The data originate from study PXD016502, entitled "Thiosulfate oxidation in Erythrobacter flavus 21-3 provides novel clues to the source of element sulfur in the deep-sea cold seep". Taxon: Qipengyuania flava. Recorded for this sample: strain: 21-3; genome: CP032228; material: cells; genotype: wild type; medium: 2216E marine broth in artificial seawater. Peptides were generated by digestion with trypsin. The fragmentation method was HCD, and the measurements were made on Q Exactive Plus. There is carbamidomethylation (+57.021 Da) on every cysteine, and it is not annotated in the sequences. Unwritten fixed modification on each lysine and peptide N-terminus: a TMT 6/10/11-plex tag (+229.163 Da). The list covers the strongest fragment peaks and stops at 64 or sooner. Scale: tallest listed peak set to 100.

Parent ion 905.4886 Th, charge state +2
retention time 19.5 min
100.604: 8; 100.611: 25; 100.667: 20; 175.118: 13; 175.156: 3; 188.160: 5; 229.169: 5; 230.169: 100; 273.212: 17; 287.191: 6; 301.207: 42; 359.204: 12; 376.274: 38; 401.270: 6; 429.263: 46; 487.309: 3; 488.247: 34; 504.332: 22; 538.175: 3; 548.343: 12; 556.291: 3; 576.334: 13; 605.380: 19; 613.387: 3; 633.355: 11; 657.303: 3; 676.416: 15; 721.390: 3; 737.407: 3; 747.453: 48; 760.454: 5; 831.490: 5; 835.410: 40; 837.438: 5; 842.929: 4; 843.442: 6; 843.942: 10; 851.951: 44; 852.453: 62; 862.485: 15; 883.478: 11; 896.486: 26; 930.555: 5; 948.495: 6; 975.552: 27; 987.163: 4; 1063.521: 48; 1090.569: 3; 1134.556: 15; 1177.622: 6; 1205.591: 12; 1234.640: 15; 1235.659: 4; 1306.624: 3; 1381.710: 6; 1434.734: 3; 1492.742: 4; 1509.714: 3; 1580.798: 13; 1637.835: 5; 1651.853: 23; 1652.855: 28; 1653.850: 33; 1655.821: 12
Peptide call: AQFGSDLDAATQK (confident, 99%)
Chemical formula: C73[13C]8H130N18[15N]2O26
Theoretical neutral mass: 1808.9674 Da
Precursor mass error: -2.6 ppm
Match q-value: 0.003
Observed mass: 1808.963 Da
Cleavage: one end was not made by the enzyme
Residues the ladder does not order: S5-D6
Ion assignments:
- whole tag, 230.169
- b8, 1063.521
- y5, 747.453
- b2, 429.263
- b1, 301.207
- b6, 835.410
- y1, 376.274
- parent-H2O(2+), 896.486
- y2, 504.332
- y3, 605.380
- a1, 273.212
- y6, 862.485
- b9, 1134.556
- y10, 1234.640
- y4, 676.416
- b3, 576.334
- b10, 1205.591
- b4, 633.355
- a2, 401.270
- b7, 948.495
- y11, 1381.710
- y9, 1177.622
- y12-NH3, 1492.742
- y2-NH3, 487.309